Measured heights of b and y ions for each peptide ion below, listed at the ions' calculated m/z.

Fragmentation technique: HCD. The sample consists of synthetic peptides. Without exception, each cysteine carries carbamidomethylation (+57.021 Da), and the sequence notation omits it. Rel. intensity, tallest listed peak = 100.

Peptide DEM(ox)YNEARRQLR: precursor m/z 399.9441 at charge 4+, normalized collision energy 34
<pre>
#1 175.119 63.7 <y1>
#2 243.493 1.8 <y5+++>
#3 245.077 8.8 <b2>
#4 267.172 39.1 <y6+++>
#5 286.685 4.7 <y4++>
#6 288.203 7.3 <y2>
#7 310.186 4.2 <y7+++>
#8 348.200 24.5 <y8+++>
#9 392.112 2.1 <b3>
#10 402.555 100.0 <y9+++>
#11 416.262 4.0 <y3>
#12 451.567 20.4 <y10+++>
#13 464.775 4.6 <y7++>
#14 494.581 3.4 <y11+++>
#15 521.797 9.8 <y8++>
#16 572.363 2.4 <y4>
#17 603.329 9.9 <y9++>
</pre>

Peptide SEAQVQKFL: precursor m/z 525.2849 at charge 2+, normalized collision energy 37
<pre>
#1 132.102 12.0 <y1>
#2 217.082 100.0 <b2>
#3 279.170 15.9 <y2>
#4 288.119 18.7 <b3>
#5 317.700 0.4 <y5++>
#6 407.265 32.8 <y3>
#7 416.178 15.3 <b4>
#8 417.248 0.6 <y7++>
#9 515.246 8.7 <b5>
#10 535.324 7.9 <y4>
#11 634.392 7.6 <y5>
#12 643.305 1.7 <b6>
#13 762.451 1.2 <y6>
#14 833.488 3.5 <y7>
#15 918.468 2.2 <b8>
</pre>

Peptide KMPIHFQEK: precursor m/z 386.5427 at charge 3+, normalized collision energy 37
<pre>
#1 147.113 82.2 <y1>
#2 260.143 5.0 <b2>
#3 276.155 24.1 <y2>
#4 344.674 63.5 <y5++>
#5 377.707 4.1 <b6++>
#6 401.216 24.8 <y6++>
#7 404.214 35.4 <y3>
#8 449.743 10.9 <y7++>
#9 470.280 5.4 <b4>
#10 551.282 100.0 <y4>
#11 688.341 76.2 <y5>
#12 801.425 19.9 <y6>
#13 898.478 9.6 <y7>
</pre>

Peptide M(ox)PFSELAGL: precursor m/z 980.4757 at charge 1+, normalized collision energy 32
<pre>
#1 189.123 9.0 <y2>
#2 245.095 77.9 <b2>
#3 260.160 6.0 <y3>
#4 373.245 7.7 <y4>
#5 392.164 100.0 <b3>
#6 479.196 32.9 <b4>
#7 502.287 7.0 <y5>
#8 589.319 7.5 <y6>
#9 608.238 88.2 <b5>
#10 721.323 55.2 <b6>
#11 792.360 21.4 <b7>
#12 849.381 6.8 <b8>
</pre>

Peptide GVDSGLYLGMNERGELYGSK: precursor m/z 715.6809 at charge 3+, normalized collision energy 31
<pre>
#1 147.113 36.6 <y1>
#2 157.097 61.2 <b2>
#3 234.145 20.2 <y2>
#4 272.124 24.4 <b3>
#5 291.166 38.1 <y3>
#6 359.156 7.0 <b4>
#7 454.230 22.2 <y4>
#8 529.262 3.8 <b6>
#9 567.314 21.8 <y5>
#10 576.786 6.5 <y10++>
#11 642.306 9.1 <y11++>
#12 670.817 70.3 <y12++>
#13 696.356 3.9 <y6>
#14 727.359 61.6 <y13++>
#15 753.378 6.4 <y7>
#16 805.409 8.8 <b8>
#17 808.891 100.0 <y14++>
#18 862.430 4.9 <b9>
#19 865.433 27.5 <y15++>
#20 893.943 38.2 <y16++>
#21 909.479 9.8 <y8>
#22 937.459 32.2 <y17++>
#23 993.471 3.8 <b10>
#24 994.973 51.6 <y18++>
#25 1152.564 8.8 <y10>
#26 1340.626 27.2 <y12>
#27 1453.710 12.5 <y13>
#28 1616.774 5.9 <y14>
</pre>

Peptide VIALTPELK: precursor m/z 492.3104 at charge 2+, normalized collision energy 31
<pre>
#1 147.113 12.5 <y1>
#2 213.160 40.4 <b2>
#3 260.197 8.7 <y2>
#4 284.197 11.3 <b3>
#5 486.292 36.9 <y4>
#6 587.340 13.7 <y5>
#7 700.424 13.6 <y6>
#8 771.461 100.0 <y7>
#9 884.545 6.7 <y8>
</pre>

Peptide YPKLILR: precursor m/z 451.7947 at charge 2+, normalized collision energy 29
<pre>
#1 175.119 8.1 <y1>
#2 261.123 9.1 <b2>
#3 288.203 3.5 <y2>
#4 321.737 22.2 <y5++>
#5 370.263 100.0 <y6++>
#6 389.218 3.7 <b3>
#7 401.287 17.4 <y3>
#8 502.302 2.9 <b4>
#9 514.371 54.4 <y4>
#10 615.386 1.4 <b5>
#11 642.466 50.0 <y5>
#12 728.471 1.1 <b6>
#13 739.519 28.1 <y6>
</pre>